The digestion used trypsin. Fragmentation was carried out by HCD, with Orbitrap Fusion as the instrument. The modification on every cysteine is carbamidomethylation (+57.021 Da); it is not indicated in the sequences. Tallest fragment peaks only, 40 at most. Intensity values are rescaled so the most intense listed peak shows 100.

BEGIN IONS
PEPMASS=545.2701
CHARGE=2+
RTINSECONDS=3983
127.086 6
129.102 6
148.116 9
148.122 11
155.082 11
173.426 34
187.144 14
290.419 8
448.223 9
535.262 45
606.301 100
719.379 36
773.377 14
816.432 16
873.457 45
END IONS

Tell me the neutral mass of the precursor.
In daltons, 1088.526, from (m/z − 1.00728) × 2.

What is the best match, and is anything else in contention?
TDGPLASSWR [0.99]

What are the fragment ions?
448.223: y3, 535.262: y4, 606.301: y5, 719.379: y6, 816.432: y7, 873.457: y8, 127.086: int(GP-28), 155.082: int(GP)

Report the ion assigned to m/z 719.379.
That peak, m/z 719.379, is y6: the last 6 residues (LASSWR), charge 1+.

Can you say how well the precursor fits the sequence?
The m/z calculates to 545.2698, so the error is +0.5 ppm.

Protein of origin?
Sestrin-2 (SESN2, P58004), residues 103 to 112.